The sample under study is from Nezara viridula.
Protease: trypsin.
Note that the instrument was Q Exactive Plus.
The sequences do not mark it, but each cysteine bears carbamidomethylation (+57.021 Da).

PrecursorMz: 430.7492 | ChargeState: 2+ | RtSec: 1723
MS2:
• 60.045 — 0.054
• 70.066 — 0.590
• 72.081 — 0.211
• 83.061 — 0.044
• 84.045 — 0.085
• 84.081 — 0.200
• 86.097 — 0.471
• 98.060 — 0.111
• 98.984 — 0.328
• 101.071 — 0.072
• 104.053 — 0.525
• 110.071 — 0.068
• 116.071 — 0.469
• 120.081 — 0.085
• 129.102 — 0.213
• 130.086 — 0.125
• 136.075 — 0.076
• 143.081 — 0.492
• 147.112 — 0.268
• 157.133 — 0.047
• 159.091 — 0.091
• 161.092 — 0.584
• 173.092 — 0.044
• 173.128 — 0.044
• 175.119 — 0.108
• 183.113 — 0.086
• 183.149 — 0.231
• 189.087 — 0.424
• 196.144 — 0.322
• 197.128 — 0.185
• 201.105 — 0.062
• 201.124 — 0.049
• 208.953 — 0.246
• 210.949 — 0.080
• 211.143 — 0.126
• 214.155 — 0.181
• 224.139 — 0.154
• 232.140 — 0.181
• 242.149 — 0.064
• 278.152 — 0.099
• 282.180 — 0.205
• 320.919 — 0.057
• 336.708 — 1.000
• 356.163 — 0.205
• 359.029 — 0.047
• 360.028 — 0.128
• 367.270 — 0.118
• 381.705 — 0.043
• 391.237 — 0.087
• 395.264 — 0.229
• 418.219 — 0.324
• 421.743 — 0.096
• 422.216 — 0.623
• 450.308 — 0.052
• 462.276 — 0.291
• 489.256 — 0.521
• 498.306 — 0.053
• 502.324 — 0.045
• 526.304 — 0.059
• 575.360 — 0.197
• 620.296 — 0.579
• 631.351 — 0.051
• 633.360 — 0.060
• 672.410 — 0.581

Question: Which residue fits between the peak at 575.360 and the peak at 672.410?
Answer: The residue mass of proline (P) is 97.053, which matches the gap of 97.050.

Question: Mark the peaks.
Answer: 147.11 = y1+, 278.15 = y2+, 391.24 = y3+, 462.28 = y4+, 575.36 = y5+, 672.41 = y6+, 336.71 = y6++, 189.09 = b2+, 129.10 = y1-H2O+, 130.09 = y1-NH3+, 60.05 = a1+, 161.09 = a2+, 421.74 = p-H2O++, 282.18 = internal-PLA, 395.26 = internal-PLAL, 526.30 = internal-PLALM, 70.07 = imm. P, 84.08 = imm. K-NH3, 86.10 = imm. L/I, 104.05 = imm. M

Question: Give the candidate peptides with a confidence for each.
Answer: STPLALMK 99%

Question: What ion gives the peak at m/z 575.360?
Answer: m/z 575.360 is y5+: the last 5 residues (LALMK), charge 1+.

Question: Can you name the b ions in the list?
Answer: b2.